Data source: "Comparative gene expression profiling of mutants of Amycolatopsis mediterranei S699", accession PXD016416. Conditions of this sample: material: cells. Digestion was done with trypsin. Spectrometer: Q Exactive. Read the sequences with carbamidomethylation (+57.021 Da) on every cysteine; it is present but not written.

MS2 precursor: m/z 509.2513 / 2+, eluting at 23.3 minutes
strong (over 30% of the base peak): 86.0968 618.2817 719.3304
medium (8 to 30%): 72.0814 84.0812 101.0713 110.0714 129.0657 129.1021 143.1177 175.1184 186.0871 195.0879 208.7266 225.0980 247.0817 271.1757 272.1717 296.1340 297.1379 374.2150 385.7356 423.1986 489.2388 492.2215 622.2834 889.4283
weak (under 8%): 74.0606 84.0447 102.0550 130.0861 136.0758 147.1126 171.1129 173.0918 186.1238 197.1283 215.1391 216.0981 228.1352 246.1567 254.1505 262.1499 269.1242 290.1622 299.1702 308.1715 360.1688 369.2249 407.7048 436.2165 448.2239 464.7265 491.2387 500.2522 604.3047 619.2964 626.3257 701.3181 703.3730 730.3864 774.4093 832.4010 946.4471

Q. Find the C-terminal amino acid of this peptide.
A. The residue is arginine (R).

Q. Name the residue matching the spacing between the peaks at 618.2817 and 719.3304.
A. For a gap of 101.0487, the match is threonine (T), with residue mass 101.0477.

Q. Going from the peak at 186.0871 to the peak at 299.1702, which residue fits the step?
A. Between the peaks lies a gap of 113.0831, matching leucine or isoleucine (L/I), for which the residue mass is 113.0841.

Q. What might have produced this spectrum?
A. AGGLTEDQAR
Posterior probability: 0.99

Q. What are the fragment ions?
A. immonium T at 74.0606, immonium E-H2O at 84.0447, immonium L/I at 86.0968, a2+ at 101.0713, immonium E at 102.0550, b2+ at 129.0657, GL-CO internal at 143.1177, GL internal at 171.1129, y1+ at 175.1184, b3+ at 186.0871, LT-H2O internal at 197.1283, LT internal at 215.1391, GGL internal at 228.1352, y2+ at 246.1567, a4+ at 271.1757, b4+ at 299.1702, y6++ at 360.1688, y3+ at 374.2150, y7-H2O++ at 407.7048, y8-H2O++ at 436.2165, y9-H2O++ at 464.7265, y4+ at 489.2388, parent-H2O++ at 500.2522, y5+ at 618.2817, y6-H2O+ at 701.3181, y6+ at 719.3304, y8+ at 889.4283, y9+ at 946.4471

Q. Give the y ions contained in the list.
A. y1, y2, y3, y4, y5, y6, y8 and y9.

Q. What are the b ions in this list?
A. b2, b3 and b4.

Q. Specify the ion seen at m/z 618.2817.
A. Identity of m/z 618.2817: y5+ - the last 5 residues (EDQAR), charge 1+.

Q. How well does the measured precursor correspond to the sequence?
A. -0.6 ppm, based on a calculated m/z of 509.2516.